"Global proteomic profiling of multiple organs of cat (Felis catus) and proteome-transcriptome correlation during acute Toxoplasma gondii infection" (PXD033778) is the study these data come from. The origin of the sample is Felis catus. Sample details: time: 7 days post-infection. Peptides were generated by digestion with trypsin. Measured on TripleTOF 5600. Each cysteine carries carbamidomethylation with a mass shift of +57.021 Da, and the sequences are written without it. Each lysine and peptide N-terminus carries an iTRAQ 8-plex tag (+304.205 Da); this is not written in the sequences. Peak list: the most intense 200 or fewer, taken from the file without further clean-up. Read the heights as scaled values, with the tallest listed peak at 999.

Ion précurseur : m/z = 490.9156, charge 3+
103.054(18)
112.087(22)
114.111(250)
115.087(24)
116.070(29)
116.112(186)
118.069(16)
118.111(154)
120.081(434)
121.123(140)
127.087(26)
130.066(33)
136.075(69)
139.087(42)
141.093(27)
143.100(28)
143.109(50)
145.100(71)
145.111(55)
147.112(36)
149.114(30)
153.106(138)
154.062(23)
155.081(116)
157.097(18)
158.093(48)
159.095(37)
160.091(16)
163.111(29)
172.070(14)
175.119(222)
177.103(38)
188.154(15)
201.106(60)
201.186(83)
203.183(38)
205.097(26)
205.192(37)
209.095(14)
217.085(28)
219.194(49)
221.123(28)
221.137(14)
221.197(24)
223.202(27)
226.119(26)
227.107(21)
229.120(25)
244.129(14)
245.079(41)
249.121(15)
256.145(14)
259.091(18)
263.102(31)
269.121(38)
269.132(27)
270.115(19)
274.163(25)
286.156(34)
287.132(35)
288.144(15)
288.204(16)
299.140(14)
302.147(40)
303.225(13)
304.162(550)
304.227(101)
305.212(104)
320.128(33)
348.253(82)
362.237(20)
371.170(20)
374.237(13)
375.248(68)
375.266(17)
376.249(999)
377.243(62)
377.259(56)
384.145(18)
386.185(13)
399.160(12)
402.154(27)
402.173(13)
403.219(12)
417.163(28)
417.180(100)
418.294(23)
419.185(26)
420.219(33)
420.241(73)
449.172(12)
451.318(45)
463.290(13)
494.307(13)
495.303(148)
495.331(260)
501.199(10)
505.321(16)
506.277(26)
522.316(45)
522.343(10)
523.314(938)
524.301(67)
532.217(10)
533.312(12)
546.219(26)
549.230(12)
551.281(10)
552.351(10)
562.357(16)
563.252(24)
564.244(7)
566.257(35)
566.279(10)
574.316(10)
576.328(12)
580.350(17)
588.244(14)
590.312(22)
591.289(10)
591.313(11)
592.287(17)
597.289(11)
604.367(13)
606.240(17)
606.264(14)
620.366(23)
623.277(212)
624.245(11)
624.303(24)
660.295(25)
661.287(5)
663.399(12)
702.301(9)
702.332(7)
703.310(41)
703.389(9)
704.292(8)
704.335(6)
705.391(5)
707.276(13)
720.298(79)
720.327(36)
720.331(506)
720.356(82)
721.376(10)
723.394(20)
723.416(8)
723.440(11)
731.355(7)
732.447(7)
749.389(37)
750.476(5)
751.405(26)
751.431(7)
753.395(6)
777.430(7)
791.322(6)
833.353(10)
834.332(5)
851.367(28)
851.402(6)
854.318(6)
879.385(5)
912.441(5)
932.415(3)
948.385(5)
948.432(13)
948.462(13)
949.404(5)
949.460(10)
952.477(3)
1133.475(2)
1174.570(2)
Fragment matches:
* 112.087 = Imm-R-NH3
* 114.111 = reporter
* 116.112 = reporter
* 118.111 = reporter
* 121.123 = reporter
* 127.087 = internal PG-CO
* 155.081 = internal PG
* 158.093 = y1-NH3
* 175.119 = y1
* 177.103 = internal GF-CO
* 205.097 = internal GF
* 263.102 = internal FD
* 286.156 = y2-H2O
* 287.132 = y2-NH3
* 302.147 = internal PGF
* 304.162 = y2
* 305.212 = cleaved tag
* 348.253 = a1
* 376.249 = b1
* 402.154 = y3-NH3
* 417.180 = y7-H2O++
* 419.185 = y3
* 495.331 = a2
* 523.314 = b2
* 546.219 = internal PGFDE
* 549.230 = y4-NH3
* 566.257 = y4
* 606.240 = y5-NH3
* 620.366 = b3
* 623.277 = y5
* 702.332 = y6-H2O
* 703.310 = y6-NH3
* 720.331 = y6
* 723.416 = a4
* 751.405 = b4
* 833.353 = y7-H2O
* 834.332 = y7-NH3
* 851.367 = y7
* 948.432 = y8
First choice: AFPMPGFDER (firm)
Formula: C60[13C]7H99N16[15N]O18S; Calculated mass: 1469.7280 Da; Intensity explained: 59%; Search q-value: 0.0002